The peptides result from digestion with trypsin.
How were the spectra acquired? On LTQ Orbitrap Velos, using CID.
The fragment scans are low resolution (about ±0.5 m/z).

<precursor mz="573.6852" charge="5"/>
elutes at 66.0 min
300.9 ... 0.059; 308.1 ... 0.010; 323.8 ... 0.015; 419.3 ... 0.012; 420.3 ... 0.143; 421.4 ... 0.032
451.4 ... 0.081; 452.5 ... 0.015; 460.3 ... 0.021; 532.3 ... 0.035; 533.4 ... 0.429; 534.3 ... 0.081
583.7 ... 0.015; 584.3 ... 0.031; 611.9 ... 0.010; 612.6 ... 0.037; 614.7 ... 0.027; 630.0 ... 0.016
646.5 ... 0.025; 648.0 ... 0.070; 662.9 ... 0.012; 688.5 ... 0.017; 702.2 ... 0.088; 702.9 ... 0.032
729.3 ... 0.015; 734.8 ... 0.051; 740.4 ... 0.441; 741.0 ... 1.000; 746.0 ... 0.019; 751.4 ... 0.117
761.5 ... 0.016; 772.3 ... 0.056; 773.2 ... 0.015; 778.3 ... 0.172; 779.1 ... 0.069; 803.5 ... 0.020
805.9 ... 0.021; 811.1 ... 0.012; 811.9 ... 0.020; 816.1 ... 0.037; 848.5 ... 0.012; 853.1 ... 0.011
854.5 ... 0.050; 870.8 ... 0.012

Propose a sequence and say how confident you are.
[iTRAQ8plex]-DLIDYVHYM[Oxidation]VENHGEDYK[iTRAQ8plex], firm

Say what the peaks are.
- 740.4: y15^3
- 533.4: b2
- 778.3: y16^3
- 420.3: b1
- 751.4: b16^3
- 702.2: y14^3
- 451.4: y1
- 534.3: b2 M+1
- 421.4: b1 M+1
- 646.5: b3
- 452.5: y1 M+1